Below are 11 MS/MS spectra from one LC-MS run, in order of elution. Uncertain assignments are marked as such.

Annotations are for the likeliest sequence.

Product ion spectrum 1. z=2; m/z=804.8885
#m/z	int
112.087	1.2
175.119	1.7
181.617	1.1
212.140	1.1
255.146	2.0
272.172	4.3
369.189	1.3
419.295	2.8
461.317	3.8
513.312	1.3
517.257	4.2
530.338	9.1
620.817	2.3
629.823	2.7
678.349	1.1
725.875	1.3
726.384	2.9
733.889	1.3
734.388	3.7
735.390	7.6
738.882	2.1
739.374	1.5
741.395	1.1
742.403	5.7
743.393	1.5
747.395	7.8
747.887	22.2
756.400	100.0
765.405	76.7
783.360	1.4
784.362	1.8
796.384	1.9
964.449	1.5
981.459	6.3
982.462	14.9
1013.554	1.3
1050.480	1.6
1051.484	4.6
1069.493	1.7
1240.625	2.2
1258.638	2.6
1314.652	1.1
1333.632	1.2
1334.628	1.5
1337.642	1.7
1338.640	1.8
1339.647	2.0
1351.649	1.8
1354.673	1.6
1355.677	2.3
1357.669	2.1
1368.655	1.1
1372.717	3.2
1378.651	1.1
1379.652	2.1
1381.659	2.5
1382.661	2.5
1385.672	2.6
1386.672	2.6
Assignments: immonium R-17 (112.087); y1 (175.119); y2-17 (255.146); y2 (272.172); y3-17 (369.189); b1 (461.317); y4 (517.257); b2-98 (530.338); y6 (783.360); y8 (981.459); y9-98 (1050.480)
Peptide: (+304.21)-RS(+79.97)PTHEMNPR (prob. 90%)
Backbone bonds with an ion: 6 of 9

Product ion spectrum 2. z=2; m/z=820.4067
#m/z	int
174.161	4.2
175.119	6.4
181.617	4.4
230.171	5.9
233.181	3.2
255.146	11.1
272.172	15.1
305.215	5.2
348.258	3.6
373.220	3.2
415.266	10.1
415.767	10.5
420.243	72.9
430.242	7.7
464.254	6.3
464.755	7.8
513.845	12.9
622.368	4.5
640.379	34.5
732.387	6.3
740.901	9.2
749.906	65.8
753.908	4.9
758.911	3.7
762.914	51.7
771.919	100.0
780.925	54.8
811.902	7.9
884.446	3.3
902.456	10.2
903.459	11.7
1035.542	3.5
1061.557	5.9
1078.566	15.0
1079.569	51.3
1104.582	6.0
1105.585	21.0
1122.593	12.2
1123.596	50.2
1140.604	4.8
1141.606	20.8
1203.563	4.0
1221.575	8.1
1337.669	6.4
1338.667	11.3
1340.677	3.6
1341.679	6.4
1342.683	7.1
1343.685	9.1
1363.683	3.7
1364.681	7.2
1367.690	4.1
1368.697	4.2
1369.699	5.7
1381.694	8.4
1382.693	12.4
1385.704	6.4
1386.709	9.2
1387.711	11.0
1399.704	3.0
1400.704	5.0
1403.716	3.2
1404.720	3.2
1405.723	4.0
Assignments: y1 (175.119); y2-17 (255.146); y2 (272.172); tag ion (305.215); y3 (373.220); b1 (420.243); y4 (430.242); y6-18 (622.368); y6 (640.379); b4 (732.387); b6-98 (902.456); b6-98 13C (903.459); y11-98 (1122.593)
Peptide: (+304.21)-DPSQTS(+79.97)PLGTPR (prob. 85%); (+304.21)-DPSQT(+79.97)SPLGTPR (prob. 15%)
Backbone bonds with an ion: 7 of 11

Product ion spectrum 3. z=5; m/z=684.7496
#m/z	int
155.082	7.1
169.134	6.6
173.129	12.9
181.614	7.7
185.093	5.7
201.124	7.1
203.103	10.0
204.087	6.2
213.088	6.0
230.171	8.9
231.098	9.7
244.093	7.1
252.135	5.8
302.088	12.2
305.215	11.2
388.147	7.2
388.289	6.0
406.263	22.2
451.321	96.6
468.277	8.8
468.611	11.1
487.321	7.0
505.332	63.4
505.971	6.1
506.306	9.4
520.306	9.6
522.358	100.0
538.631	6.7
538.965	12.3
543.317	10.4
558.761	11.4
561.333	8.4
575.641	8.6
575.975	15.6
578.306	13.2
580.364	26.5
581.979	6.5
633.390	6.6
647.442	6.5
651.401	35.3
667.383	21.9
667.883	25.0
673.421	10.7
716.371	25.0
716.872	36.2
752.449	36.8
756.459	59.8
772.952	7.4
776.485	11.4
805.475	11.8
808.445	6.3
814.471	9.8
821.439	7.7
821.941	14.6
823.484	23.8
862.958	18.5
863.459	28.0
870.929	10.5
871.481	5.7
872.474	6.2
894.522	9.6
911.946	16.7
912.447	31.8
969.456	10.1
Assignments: internal TV-28 (173.129); internal TV (201.124); internal TE-28 (203.103); internal TE-18 (213.088); internal TE (231.098); internal DQ (244.093); tag ion (305.215); internal TGND (388.147); b1 (406.263); y1 (451.321); b2-18 (487.321); b2 (505.332); y2 (522.358); y3-18 (633.390); y3 (651.401); b4 (673.421); b11-98(2+) (716.371); b11-98(2+) 13C (716.872); y4 (752.449); b5-98 (756.459); y5-18 (805.475); b13-98(2+) (821.439); b13-98(2+) 13C (821.941); y5 (823.484); y6 (894.522); b14-18(2+) (911.946); b14-18(2+) 13C (912.447)
Peptide: (+304.21)-TVPAT(+79.97)PPRTGS(+79.97)PLTVATGNDQAATEAK(+304.21) (prob. 80%); (+304.21)-TVPAT(+79.97)PPRT(+79.97)GSPLTVATGNDQAATEAK(+304.21) (prob. 5%)

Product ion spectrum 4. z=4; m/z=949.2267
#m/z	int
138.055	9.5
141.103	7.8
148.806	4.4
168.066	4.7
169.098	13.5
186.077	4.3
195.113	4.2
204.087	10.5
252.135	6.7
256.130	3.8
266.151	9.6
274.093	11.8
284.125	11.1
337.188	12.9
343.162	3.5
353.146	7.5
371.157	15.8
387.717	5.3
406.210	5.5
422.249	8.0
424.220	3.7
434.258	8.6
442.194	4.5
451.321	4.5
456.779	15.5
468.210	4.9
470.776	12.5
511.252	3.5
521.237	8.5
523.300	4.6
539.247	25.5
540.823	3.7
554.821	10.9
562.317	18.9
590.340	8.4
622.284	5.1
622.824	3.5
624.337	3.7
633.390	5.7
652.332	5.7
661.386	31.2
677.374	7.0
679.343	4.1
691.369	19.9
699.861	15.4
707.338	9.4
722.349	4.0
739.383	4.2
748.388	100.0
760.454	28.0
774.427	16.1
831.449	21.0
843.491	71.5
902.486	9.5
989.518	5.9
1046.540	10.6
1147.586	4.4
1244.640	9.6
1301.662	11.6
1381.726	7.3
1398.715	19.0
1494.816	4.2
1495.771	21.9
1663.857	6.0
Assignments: internal PA-28 (141.103); internal PA (169.098); internal PP (195.113); internal PPG (252.135); internal SPA (256.130); internal PPA (266.151); internal PAD (284.125); internal PPAA (337.188); internal PTGS (343.162); internal PADS (371.157); y8(2+) (387.717); internal PGPPG (406.210); internal PPAAS (424.220); b1 (434.258); internal PAASD (442.194); internal PADSP (468.210); y5 (523.300); internal PPAASD (539.247); b2 (562.317); y14(2+) (622.824); a3 (633.390); b3 (661.386); y7 (677.374); y16(2+) (699.861); y17-18(2+) (739.383); y17(2+) (748.388); b4 (760.454); y8 (774.427); y9 (831.449); b5-98 (843.491); y10 (902.486); y11 (989.518); y12 (1046.540); y13 (1147.586); y14 (1244.640); y15 (1301.662); b11-98 (1381.726); y16 (1398.715); b12-98 (1494.816); y17 (1495.771); y19 (1663.857)
Peptide: (+304.21)-EQVVT(+79.97)PPAASDIPADSPAPAPPGPTGSAGPPGPPGPR (prob. 99%)
Backbone bonds with an ion: 17 of 36

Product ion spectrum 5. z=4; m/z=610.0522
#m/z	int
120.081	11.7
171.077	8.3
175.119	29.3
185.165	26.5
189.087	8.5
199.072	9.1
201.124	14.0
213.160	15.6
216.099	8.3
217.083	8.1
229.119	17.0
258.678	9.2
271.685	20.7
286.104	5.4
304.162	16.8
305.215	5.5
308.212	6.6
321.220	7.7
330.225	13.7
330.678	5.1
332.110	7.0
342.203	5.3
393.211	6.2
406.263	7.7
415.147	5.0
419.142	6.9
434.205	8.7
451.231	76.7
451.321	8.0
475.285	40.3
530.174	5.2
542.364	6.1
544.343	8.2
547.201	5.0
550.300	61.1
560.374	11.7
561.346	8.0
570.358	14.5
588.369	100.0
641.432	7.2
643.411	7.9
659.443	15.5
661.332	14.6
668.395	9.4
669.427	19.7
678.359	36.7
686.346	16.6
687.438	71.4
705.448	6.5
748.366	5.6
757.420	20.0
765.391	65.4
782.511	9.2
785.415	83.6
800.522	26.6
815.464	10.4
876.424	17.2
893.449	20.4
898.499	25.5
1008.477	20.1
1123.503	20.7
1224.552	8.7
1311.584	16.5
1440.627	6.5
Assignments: immonium F (120.081); internal ST-18 (171.077); y1 (175.119); internal LV-28 (185.165); internal ST (189.087); internal ES-18 (199.072); internal VE-28 (201.124); internal LV (213.160); internal QS (216.099); internal ES (217.083); internal VE (229.119); y2 (304.162); tag ion (305.215); y5-18(2+) (330.678); internal TDD (332.110); internal IVE (342.203); b1 (406.263); internal STDD (419.142); y3-17 (434.205); y3 (451.231); b2-98 (475.285); y4 (550.300); b3-98 (588.369); y5-17 (661.332); y5 (678.359); b3 (686.346); b4-98 (687.438); y6-17 (748.366); a4 (757.420); y6 (765.391); b4 (785.415); b5-98 (800.522); y15(2+) (876.424); y7 (893.449); b5 (898.499); y8 (1008.477); y9 (1123.503); y10 (1224.552); y11 (1311.584); y12 (1440.627)
Peptide: (+304.21)-TS(+79.97)LVIVESTDDQSQVFER (prob. 98%)
Backbone bonds with an ion: 16 of 17

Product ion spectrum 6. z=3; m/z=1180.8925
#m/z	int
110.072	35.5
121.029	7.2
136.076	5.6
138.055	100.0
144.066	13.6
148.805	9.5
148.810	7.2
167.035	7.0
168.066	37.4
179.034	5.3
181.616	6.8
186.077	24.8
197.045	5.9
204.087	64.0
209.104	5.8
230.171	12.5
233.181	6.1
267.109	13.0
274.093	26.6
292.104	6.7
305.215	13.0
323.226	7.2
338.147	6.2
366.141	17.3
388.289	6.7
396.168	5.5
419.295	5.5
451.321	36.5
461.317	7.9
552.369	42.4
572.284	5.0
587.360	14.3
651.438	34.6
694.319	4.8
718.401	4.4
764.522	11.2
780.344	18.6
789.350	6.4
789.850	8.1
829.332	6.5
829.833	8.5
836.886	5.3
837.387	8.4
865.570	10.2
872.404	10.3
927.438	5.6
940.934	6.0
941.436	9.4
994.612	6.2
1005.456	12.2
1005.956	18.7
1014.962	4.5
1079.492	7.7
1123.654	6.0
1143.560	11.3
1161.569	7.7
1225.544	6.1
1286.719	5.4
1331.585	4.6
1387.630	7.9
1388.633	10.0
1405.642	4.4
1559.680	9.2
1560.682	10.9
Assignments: immonium H (110.072); immonium Y (136.076); tag ion (305.215); internal AHE (338.147); y1 (451.321); b1 (461.317); y2 (552.369); b7-98(2+) (572.284); b3-98 (587.360); y3 (651.438); b9-98(2+) (694.319); b4-98 (718.401); y4 (764.522); b11-98(2+) (780.344); b11(2+) (829.332); b11(2+) 13C (829.833); b12-98(2+) (836.886); b12-98(2+) 13C (837.387); y5 (865.570); b13-98(2+) (872.404); b14-98(2+) (940.934); b14-98(2+) 13C (941.436); y6 (994.612); b15-98(2+) (1005.456); b15-98(2+) 13C (1005.956); y7 (1123.654); b7-98 (1143.560); y8 (1286.719); b9-98 (1387.630); b9-98 13C (1388.633); b11-98 (1559.680); b11-98 13C (1560.682)
Peptide: (+304.21)-RGS(+79.97)MFYDEDGDLAHEFYEETIVTK(+304.21) (prob. 99%)
Backbone bonds with an ion: 10 of 23

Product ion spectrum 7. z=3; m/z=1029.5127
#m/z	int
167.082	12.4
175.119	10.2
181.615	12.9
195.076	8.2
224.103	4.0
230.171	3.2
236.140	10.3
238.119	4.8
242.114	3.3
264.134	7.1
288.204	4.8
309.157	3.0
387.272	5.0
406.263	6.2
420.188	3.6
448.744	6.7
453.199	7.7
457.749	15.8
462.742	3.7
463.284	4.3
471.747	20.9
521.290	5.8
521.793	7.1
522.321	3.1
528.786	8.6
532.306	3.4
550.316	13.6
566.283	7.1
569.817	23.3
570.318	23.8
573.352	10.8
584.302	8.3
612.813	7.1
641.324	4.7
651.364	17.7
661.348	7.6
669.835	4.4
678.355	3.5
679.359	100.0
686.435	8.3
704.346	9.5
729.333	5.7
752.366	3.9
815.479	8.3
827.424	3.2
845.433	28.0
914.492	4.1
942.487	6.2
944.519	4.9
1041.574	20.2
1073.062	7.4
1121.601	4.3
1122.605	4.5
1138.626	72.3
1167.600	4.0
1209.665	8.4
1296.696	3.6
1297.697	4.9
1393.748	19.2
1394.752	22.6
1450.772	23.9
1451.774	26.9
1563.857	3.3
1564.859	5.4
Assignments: y1 (175.119); internal GPS-18 (224.103); internal GPS (242.114); y2 (288.204); y3 (387.272); b1 (406.263); internal PPEE (453.199); b2 (463.284); y8(2+) (521.290); y8(2+) 13C (521.793); a3 (522.321); b3-18 (532.306); b3 (550.316); internal PPEEI (566.283); y9(2+) (569.817); y9(2+) 13C (570.318); y4 (573.352); a4 (651.364); b4-18 (661.348); b4 (679.359); y5 (686.435); internal PPEEIW (752.366); y6 (815.479); b6-98 (845.433); b7-98 (942.487); y7 (944.519); y8 (1041.574); y9-17 (1121.601); y9-17 13C (1122.605); y9 (1138.626); b9-98 (1167.600); y10 (1209.665); y11 (1296.696); y11 13C (1297.697); y12 (1393.748); y12 13C (1394.752); y13 (1450.772); y13 13C (1451.774); y14 (1563.857); y14 13C (1564.859)
Peptide: (+304.21)-TGSEPS(+79.97)PPQGGGSLGPSAPPEEIWVLR (prob. 99%)
Backbone bonds with an ion: 18 of 26

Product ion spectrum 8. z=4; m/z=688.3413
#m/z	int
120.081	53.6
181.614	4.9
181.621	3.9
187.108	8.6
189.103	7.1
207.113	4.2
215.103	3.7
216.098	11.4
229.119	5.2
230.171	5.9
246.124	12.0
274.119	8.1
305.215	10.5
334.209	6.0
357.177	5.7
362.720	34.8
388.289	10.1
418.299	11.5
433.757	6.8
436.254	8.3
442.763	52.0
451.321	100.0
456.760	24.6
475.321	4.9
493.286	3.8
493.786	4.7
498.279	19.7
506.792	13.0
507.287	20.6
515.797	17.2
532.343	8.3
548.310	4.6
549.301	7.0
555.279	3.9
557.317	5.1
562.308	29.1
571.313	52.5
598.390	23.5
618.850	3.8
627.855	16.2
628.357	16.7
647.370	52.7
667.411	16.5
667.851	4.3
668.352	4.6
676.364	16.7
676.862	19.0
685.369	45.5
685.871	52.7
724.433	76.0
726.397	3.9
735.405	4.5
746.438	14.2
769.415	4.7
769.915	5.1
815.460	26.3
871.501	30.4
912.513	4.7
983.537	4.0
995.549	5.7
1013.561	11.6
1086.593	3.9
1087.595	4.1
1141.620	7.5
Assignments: immonium F (120.081); internal VS (187.108); internal DV (215.103); internal SQ (216.098); internal ID (229.119); tag ion (305.215); y3-98(2+) (334.209); internal QID (357.177); y4-98(2+) (362.720); b1 (418.299); y5-98(2+) (436.254); y1 (451.321); b2 (475.321); b3 (532.343); internal PTQID (555.279); y2 (598.390); b4 (647.370); y3-98 (667.411); y4-98 (724.433); b5 (746.438); b6-98 (815.460); y5-98 (871.501); b7-98 (912.513); b8-98 (1013.561); y7-98 (1086.593); y7-98 13C (1087.595); b9-98 (1141.620)
Peptide: (+304.21)-LGGDVS(+79.97)PTQIDVSQFGS(+79.97)FK(+304.21) (prob. 99%)
Backbone bonds with an ion: 7 of 18

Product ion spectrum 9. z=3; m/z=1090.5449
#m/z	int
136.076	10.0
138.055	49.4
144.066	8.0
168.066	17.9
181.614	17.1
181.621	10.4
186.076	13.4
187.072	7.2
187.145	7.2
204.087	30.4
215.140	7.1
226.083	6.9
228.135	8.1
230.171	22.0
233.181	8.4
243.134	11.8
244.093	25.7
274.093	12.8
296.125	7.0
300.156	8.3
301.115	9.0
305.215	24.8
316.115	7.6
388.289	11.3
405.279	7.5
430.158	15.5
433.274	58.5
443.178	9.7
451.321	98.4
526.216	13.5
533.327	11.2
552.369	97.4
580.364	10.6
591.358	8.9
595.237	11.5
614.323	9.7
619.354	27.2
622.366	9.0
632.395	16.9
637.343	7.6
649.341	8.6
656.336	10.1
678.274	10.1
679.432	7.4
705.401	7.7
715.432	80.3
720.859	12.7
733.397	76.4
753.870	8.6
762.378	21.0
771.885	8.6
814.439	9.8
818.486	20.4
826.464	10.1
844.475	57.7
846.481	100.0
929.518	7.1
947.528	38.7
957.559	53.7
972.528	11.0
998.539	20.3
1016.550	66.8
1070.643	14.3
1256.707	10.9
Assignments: immonium Y (136.076); internal EG (187.072); internal LT-28 (187.145); internal LT (215.140); internal NE-18 (226.083); internal NL (228.135); internal EI (243.134); internal NE (244.093); internal GEI (300.156); internal NEG (301.115); tag ion (305.215); internal EGE (316.115); a1 (405.279); internal NEGE (430.158); b1 (433.274); internal PSEE (443.178); y1 (451.321); y2 (552.369); a2 (591.358); b2 (619.354); a3 (705.401); y3 (715.432); b3 (733.397); a4 (818.486); y4-18 (826.464); y4 (844.475); b4 (846.481); b5-18 (929.518); b5 (947.528); y5 (957.559); b6-98 (1016.550); y6 (1070.643); y8 (1256.707)
Peptide: (+304.21)-QWNLTS(+79.97)PSEETLNEGEILEYTK(+304.21) (prob. 95%)
Backbone bonds with an ion: 12 of 21

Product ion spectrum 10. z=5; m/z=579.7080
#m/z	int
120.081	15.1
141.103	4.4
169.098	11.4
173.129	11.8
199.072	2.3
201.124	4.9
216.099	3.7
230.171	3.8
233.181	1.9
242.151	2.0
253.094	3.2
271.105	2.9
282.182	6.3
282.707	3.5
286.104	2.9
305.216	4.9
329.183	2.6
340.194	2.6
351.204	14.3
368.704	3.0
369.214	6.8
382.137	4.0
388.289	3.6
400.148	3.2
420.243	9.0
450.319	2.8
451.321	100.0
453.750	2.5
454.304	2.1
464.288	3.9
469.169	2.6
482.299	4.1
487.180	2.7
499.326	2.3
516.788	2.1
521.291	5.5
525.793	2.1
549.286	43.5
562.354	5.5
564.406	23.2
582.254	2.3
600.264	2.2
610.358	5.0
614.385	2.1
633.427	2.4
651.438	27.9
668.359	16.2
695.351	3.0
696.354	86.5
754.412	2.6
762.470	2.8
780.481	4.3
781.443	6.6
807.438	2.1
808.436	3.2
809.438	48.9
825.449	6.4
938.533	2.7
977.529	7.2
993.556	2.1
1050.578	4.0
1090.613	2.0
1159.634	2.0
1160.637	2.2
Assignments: immonium F (120.081); internal PA-28 (141.103); internal PA (169.098); internal LS-28 (173.129); internal LS (201.124); internal QS (216.099); internal LQ (242.151); internal LPA (282.182); y2(2+) (282.707); tag ion (305.216); internal SLQ (329.183); internal PALS (369.214); b1 (420.243); y1 (451.321); internal PALSL (482.299); a2 (521.291); y8-98(2+) (525.793); b2 (549.286); y2 (564.406); internal PALSLQ (610.358); y3-18 (633.427); y3 (651.438); a3 (668.359); y11(2+) (695.351); b3 (696.354); y4-18 (762.470); y4 (780.481); a4 (781.443); b4 (809.438); b6 (977.529); y7-98 (993.556); y8-98 (1050.578); b7 (1090.613); b8-18 (1159.634); b8-18 13C (1160.637)
Peptide: (+304.21)-DEFLPALSLQSGALGGS(+79.97)SESLK(+304.21) (prob. 50%); (+304.21)-DEFLPALSLQSGALGGSS(+79.97)ESLK(+304.21) (prob. 40%)

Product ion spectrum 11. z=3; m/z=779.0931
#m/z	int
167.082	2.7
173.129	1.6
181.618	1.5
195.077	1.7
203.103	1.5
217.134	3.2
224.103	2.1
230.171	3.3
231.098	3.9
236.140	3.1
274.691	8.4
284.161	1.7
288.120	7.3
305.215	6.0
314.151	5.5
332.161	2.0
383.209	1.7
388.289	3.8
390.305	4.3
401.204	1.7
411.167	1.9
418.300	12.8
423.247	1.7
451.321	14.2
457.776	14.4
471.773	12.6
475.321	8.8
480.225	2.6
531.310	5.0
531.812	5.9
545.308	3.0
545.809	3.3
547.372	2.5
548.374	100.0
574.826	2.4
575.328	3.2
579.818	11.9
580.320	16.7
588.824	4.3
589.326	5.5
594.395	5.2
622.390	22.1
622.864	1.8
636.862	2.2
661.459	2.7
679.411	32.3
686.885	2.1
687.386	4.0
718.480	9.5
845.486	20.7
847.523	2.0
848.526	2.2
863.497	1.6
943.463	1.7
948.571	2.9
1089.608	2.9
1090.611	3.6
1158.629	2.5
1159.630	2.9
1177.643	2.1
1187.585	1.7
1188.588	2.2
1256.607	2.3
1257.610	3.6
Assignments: internal TE-28 (203.103); internal TE (231.098); y2(2+) (274.691); internal TEG (288.120); tag ion (305.215); internal PFS-18 (314.151); internal PFS (332.161); a1 (390.305); internal LTEG (401.204); b1 (418.300); y1 (451.321); b2 (475.321); y2 (548.374); a3 (594.395); b3 (622.390); y3 (661.459); b4 (679.411); y4 (718.480); b6-98 (845.486); y5 (847.523); y5 13C (848.526); b6 (943.463); y6 (948.571); b8-98 (1089.608); b8-98 13C (1090.611); b8 (1187.585); b8 13C (1188.588); b9-18 (1256.607)
Peptide: (+304.21)-IGFGPS(+79.97)PFSLTEGLPK(+304.21) (prob. 99%)
Backbone bonds with an ion: 12 of 15

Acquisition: The analysed material came from Mus musculus. The study tests whether chronic continuous hypoxia (11% oxygen) prevents neurodegeneration in a mouse Parkinson's disease model made by intrastriatal injection of alpha-synuclein preformed fibrils, with alpha-synuclein monomer as the control. Substantia nigra proteomes and phosphoproteomes from four groups (monomer or fibril injection, each under normoxia or hypoxia) were quantified by TMTpro multiplexing. Recorded for this sample: strain: C57BL/6J; material: substantia nigra; extract: phosphopeptide enrichment (Fe-NTA); method: TMTpro multiplex, Orbitrap LC-MS/MS; mixed conditions: alpha-synuclein monomer or preformed fibril injection, normoxia (21% oxygen) or hypoxia (11% oxygen). Digestion: trypsin. Fragmented by HCD.